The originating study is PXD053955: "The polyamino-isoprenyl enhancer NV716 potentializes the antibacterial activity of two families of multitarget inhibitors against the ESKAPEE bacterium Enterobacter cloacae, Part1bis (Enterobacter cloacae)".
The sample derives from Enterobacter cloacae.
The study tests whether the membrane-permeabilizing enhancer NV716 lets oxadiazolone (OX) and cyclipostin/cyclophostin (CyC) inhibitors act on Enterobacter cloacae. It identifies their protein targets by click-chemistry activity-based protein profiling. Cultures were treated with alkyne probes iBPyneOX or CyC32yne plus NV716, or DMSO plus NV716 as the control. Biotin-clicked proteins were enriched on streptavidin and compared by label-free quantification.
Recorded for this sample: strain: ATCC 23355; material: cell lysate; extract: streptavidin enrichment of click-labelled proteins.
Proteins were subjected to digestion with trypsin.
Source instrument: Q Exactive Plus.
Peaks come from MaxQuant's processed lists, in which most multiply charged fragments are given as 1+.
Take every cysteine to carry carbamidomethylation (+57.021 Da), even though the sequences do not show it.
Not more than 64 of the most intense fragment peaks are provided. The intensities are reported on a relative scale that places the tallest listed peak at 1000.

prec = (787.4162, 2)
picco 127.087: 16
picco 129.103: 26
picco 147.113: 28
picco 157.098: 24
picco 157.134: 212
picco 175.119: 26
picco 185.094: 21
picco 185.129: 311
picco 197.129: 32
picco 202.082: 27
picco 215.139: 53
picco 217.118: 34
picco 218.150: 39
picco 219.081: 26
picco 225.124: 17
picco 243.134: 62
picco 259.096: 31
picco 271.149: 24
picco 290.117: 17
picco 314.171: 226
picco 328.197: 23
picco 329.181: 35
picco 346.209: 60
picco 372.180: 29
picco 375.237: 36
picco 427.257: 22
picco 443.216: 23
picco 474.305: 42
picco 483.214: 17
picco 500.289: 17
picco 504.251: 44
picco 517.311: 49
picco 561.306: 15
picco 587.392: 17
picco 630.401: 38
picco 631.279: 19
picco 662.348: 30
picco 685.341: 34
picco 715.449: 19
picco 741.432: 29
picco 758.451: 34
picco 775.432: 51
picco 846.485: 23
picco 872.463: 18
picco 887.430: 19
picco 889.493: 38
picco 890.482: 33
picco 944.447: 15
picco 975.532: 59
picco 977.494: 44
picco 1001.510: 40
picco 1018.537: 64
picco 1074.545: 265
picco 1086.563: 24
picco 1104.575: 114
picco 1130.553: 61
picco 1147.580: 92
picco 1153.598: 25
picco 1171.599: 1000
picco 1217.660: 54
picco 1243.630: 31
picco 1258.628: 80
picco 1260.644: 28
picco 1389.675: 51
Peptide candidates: {"ALEIEEMQLK(carb)QAK": "90%"}
Modifications: carbamylation on K10
Molecular formula: C67H116N18O23S
Calculated monoisotopic mass: 1572.8181 Da
Precursor mass error: -0.2 ppm
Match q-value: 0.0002
Stretches of unproven order: A1-L2
Annotated peaks:
y1-H2O: 129.103
y1: 147.113
a2: 157.134
b2: 185.129
y2: 218.150
b3: 314.171
y3-H2O: 328.197
y3-NH3: 329.181
y3: 346.209
int. EIE: 372.180
b4: 427.257
y4-NH3: 500.289
y4: 517.311
y5: 630.401
b6: 685.341
y6-NH3: 741.432
y6: 758.451
y7-NH3: 872.463
y7: 889.493
b8: 944.447
y8-NH3: 1001.510
y8: 1018.537
y9-NH3: 1130.553
y9: 1147.580
y10-NH3: 1243.630